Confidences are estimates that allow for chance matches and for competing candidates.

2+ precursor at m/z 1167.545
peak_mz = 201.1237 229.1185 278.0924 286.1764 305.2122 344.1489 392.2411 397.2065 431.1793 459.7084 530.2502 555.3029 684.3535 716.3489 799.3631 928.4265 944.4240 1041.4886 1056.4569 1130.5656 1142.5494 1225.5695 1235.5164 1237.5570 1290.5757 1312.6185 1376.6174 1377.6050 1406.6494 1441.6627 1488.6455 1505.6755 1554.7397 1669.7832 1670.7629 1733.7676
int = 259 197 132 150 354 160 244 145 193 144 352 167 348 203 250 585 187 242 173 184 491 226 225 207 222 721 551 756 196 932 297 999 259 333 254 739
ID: SVVDSLDIESM[Oxidation]TIEDEYSGPK[Label:2H(4)], very high
Formula: C98H152[2H]4N22O41S; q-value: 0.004; Protein: Serine/threonine-protein phosphatase 5 (PPP5C, P53041); Location: 160-180; Species: Homo sapiens; Order not shown by the fragments: S1-V3, D4-L6, S10-M11, G19-K21
Identified fragments:
305.2122 y3
392.2411 y4
555.3029 y5
684.3535 y6
799.3631 y7
928.4265 y8
1041.4886 y9
1142.5494 y10
1376.6174 y12
1505.6755 y13
1733.7676 y15
286.1764 b3
716.3489 b7
1406.6494 b13
1312.6185 y12-CH4SO
1441.6627 y13-CH4SO
1488.6455 y13-NH3
1554.7397 y14-CH4SO
201.1237 int. SL
229.1185 int. LD
431.1793 int. DSLD

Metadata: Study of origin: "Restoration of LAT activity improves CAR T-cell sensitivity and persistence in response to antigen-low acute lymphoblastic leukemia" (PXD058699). The biological source of the sample is Homo sapiens. The protease here was trypsin. Data acquired on Q Exactive HF-X. Processing: isotope clusters collapsed and converted to charge 1; other peaks left as measured.